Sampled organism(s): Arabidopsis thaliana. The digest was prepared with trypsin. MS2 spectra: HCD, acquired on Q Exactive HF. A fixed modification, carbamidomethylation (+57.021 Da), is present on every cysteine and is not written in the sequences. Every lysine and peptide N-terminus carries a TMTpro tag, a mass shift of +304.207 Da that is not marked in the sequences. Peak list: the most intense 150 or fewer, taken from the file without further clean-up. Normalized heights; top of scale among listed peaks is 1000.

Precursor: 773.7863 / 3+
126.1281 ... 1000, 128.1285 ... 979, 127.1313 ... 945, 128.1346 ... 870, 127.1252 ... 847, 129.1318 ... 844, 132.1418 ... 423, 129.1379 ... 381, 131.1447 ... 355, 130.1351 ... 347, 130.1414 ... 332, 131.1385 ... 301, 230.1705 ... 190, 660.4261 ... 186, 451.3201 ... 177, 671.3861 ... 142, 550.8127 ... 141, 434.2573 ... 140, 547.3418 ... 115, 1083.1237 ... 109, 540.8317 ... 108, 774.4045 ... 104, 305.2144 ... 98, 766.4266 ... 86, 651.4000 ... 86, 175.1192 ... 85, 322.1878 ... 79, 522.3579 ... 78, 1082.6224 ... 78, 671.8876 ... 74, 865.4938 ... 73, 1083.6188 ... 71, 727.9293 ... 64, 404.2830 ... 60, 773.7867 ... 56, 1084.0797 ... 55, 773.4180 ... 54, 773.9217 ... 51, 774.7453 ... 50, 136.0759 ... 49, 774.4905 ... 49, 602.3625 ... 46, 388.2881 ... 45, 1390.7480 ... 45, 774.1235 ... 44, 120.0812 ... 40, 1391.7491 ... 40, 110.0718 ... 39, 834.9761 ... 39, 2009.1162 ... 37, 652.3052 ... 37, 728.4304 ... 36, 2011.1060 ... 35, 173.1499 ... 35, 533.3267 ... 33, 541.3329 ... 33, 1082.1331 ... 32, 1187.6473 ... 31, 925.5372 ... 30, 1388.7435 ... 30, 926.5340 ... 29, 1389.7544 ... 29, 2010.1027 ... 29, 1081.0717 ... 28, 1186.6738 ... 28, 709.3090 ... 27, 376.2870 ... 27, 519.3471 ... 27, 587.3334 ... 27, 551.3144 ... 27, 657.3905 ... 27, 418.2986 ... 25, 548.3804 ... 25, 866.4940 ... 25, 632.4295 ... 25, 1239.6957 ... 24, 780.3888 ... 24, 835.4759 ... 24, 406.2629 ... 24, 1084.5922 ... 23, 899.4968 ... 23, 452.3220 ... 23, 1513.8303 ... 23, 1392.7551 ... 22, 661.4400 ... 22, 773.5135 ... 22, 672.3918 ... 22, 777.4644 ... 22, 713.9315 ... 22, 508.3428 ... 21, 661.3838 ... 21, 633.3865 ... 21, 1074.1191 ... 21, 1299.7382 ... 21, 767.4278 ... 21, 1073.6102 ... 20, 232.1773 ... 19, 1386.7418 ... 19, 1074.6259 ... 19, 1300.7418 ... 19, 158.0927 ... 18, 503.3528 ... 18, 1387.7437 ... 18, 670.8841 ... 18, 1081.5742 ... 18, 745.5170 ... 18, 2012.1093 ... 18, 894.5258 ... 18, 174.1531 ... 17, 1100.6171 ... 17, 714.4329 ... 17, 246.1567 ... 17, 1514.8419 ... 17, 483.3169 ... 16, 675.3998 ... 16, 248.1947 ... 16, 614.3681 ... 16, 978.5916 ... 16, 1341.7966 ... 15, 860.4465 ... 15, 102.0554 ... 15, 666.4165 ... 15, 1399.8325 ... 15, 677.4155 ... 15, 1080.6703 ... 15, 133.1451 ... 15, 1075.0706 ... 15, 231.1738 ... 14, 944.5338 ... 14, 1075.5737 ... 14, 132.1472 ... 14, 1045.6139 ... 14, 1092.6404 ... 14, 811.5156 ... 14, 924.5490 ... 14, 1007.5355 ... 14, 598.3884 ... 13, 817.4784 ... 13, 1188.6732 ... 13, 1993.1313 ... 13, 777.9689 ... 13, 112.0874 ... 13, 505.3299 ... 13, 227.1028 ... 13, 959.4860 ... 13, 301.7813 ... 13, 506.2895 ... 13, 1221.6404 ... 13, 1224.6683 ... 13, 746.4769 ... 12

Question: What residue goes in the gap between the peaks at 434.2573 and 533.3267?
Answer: Here the gap is 99.0694, a match for valine (V) with its residue mass of 99.0684.

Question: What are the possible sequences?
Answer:
1) EVKDFNIVDEAK (prob. 0.99)

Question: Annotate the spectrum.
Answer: 451.3201 -> y1, 522.3579 -> y2, 651.4000 -> y3, 766.4266 -> y4, 865.4938 -> y5, 1239.6957 -> y8, 434.2573 -> b1, 533.3267 -> b2, 483.3169 -> b3++, 540.8317 -> b4++, 614.3681 -> b5++, 671.3861 -> b6++, 727.9293 -> b7++, 777.4644 -> b8++, 834.9761 -> b9++, 899.4968 -> b10++, 633.3865 -> y3-H2O, 406.2629 -> a1, 505.3299 -> a2, 773.7867 -> prec+++, 102.0554 -> immonium E, 120.0812 -> immonium F, 305.2144 -> tag ion, 126.1281 -> reporter, 127.1252 -> reporter, 127.1313 -> reporter, 128.1285 -> reporter, 128.1346 -> reporter, 129.1318 -> reporter, 129.1379 -> reporter, 130.1351 -> reporter, 130.1414 -> reporter, 131.1385 -> reporter, 131.1447 -> reporter, 132.1418 -> reporter, 132.1472 -> reporter, 133.1451 -> reporter, 452.3220 -> y1 13C, 541.3329 -> b4++ 13C, 671.8876 -> b6++ 13C, 672.3918 -> b6++ 13C2, 728.4304 -> b7++ 13C, 767.4278 -> y4 13C, 774.1235 -> prec+++ 13C, 777.9689 -> b8++ 13C, 835.4759 -> b9++ 13C, 866.4940 -> y5 13C

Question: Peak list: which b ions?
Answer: b1, b2, b3, b4, b5, b6, b7, b8, b9 and b10.

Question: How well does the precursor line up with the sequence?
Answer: Theoretical m/z 773.7841; mass error +2.9 ppm.

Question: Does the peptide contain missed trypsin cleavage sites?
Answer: After K3; 1 in total.